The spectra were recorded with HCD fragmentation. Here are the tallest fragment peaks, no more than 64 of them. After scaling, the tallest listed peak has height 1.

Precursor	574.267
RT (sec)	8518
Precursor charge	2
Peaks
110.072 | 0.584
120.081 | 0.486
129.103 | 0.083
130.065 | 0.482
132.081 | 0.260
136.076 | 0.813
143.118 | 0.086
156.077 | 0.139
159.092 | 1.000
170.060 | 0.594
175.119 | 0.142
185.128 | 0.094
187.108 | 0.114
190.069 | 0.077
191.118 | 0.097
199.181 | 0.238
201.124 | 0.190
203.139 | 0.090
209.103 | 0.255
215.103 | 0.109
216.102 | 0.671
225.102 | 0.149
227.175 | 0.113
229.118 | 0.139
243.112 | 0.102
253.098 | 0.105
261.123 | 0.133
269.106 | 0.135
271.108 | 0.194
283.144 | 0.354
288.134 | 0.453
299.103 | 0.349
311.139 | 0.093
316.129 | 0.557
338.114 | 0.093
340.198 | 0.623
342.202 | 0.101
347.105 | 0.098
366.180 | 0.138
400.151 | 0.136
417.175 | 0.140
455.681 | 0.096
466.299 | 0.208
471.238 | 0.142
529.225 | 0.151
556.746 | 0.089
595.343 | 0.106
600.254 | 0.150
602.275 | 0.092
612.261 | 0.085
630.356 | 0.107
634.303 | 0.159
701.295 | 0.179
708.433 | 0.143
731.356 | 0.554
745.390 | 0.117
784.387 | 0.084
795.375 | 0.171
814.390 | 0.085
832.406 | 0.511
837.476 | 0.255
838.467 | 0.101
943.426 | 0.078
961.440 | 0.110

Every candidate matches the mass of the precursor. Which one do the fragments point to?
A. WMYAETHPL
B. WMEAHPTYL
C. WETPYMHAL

The answer is C.

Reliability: 0.99
Ion assignments: 110.072 H immonium, 136.076 Y immonium, 159.092 W immonium, 185.128 y2-H2O, 203.139 y2, 209.103 int. HA, 261.123 int. PY, 269.106 int. MH, 288.134 a2, 316.129 b2, 340.198 y3, 366.180 y6++, 417.175 b3, 471.238 y4, 529.225 int. PYMH, 634.303 y5, 731.356 y6, 814.390 y7-H2O, 832.406 y7, 943.426 y8-H2O, 961.440 y8